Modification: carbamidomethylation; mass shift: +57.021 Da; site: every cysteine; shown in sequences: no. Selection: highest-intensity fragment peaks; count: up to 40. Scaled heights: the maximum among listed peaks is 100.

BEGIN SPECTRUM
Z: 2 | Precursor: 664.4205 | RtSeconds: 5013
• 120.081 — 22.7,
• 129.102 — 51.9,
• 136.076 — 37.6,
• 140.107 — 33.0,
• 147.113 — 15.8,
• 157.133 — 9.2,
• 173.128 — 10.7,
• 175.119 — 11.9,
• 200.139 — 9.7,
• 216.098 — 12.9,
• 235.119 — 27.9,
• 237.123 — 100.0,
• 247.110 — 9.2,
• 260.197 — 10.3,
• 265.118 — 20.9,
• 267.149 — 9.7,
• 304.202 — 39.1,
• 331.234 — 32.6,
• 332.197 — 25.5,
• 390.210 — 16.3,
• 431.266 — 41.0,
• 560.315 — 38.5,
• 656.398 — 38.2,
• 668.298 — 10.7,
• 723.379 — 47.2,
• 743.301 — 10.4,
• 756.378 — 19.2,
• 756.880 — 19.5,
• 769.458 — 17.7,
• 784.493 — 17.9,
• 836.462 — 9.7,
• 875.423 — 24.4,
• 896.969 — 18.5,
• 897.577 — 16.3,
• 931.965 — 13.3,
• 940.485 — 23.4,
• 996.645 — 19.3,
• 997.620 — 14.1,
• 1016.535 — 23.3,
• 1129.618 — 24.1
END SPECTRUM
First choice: K[Propionyl]FVIKPIDK[Propionyl]K 0.90
Calculated mass: 1326.8275 Da
Share of listed intensity explained: 35%
Cleavages seen: 6 of 9
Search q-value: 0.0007
Order taken from the database: K1-F2, P6-D8
Ions assigned:
129.102  y1-H2O+
431.266  b3+
304.202  a2+
656.398  y5+
331.234  y2+
332.197  b2+
120.081  F immonium
996.645  y8+
784.493  y6+
897.577  y7+
147.113  y1+
157.133  a1+

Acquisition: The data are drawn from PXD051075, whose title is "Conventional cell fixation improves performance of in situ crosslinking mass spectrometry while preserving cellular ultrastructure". The study's record names Escherichia coli and Homo sapiens. Sample details: strain: A549; material: cells; treatment: no fixation; dose: 1 mM labeling reagent; time: 30 min labeling; medium: Ham's F-12K with 10% FBS. Proteolysis was carried out with trypsin. Instrument: Orbitrap Eclipse (fragmentation by HCD).